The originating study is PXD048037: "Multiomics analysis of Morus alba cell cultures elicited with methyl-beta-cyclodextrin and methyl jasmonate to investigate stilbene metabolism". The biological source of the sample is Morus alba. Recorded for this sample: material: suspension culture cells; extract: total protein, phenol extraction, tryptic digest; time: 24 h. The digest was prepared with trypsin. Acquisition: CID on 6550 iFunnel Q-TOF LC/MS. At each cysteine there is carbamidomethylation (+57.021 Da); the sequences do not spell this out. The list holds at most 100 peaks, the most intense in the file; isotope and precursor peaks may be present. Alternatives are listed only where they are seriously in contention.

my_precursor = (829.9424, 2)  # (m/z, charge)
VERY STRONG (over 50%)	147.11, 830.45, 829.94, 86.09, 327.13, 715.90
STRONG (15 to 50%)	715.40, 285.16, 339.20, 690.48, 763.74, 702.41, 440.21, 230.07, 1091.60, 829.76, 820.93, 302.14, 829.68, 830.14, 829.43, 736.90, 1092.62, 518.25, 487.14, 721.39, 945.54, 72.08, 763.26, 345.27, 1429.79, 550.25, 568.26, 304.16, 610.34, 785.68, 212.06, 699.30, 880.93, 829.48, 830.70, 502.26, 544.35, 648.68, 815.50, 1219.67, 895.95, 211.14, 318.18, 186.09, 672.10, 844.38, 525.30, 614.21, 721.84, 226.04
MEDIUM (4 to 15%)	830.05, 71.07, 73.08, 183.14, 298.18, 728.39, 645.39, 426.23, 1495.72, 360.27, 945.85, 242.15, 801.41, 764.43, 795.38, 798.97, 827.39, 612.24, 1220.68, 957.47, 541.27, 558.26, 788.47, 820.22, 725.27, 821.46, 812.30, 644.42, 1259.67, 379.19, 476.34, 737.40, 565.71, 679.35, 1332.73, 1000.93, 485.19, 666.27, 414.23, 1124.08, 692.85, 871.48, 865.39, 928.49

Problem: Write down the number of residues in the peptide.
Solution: It has 15 residues.

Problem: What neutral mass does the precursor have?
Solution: By the relation M = (m/z − 1.00728) × 2, M is 1657.870 Da.

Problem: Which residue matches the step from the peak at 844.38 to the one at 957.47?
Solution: Observed difference: 113.09. Matching residue: leucine or isoleucine (L/I). Residue mass: 113.08.

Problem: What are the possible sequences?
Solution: NDPIQFELGTGQVIK - 99%

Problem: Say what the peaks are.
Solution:
- 72.08: imm(V)
- 86.09: imm(L/I)
- 147.11: y1
- 212.06: b2-H2O
- 285.16: int GQV
- 327.13: b3
- 339.20: int PIQ
- 440.21: b4
- 544.35: y5
- 610.34: y11²⁺
- 645.39: y6
- 702.41: y7
- 715.40: y13²⁺
- 715.90: y13²⁺+i
- 728.39: int PIQFEL
- 815.50: y8
- 820.93: prec-H2O²⁺
- 829.94: prec²⁺
- 844.38: b7
- 957.47: b8
- 1091.60: y10
- 1219.67: y11
- 1220.68: y11+i
- 1332.73: y12
- 1429.79: y13
- 1495.72: b14-NH3

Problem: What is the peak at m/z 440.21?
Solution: m/z 440.21 corresponds to b4, i.e. the first 4 residues (NDPI), charge 1+.

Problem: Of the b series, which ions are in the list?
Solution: b3, b4, b7 and b8.